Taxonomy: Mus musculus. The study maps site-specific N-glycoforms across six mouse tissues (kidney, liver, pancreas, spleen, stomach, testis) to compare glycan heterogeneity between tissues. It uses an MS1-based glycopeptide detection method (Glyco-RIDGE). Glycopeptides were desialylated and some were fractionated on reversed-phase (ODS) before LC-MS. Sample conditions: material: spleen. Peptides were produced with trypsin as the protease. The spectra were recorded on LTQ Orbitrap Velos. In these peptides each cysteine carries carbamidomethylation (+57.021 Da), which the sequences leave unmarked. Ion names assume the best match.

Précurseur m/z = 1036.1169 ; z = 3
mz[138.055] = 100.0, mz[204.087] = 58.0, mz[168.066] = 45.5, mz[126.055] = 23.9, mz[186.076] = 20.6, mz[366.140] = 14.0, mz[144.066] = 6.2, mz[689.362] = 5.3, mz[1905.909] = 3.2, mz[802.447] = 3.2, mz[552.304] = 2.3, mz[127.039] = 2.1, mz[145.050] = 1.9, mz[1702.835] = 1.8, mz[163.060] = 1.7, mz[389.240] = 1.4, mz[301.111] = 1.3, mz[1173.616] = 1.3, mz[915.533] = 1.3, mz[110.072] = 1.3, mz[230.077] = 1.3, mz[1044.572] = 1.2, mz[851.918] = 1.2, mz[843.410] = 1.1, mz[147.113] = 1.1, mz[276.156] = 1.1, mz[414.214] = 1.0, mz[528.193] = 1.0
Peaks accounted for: 147.113: y1 | 276.156: y2 | 389.240: y3 | 552.304: y4 | 689.362: y5 | 802.447: y6 | 915.533: y7 | 1044.572: y8 | 1173.616: y9 | 230.077: b2 | 138.055: HexNAc fragment oxonium | 144.066: HexNAc fragment oxonium | 168.066: HexNAc-2H2O oxonium | 186.076: HexNAc-H2O oxonium | 204.087: HexNAc oxonium | 366.140: HexHexNAc oxonium | 528.193: Hex2HexNAc oxonium | 851.918: Y0++ | 1702.835: Y0 | 1905.909: Y1 | 414.214: LHY internal | 110.072: immonium H
Proposed sequence: DNATQEEILHYLEK carrying about 1404 Da of N-glycan of unsettled composition
Assignment confidence: highly likely, 90%
Alternatives: none
Precursor neutral mass: 3105.329 Da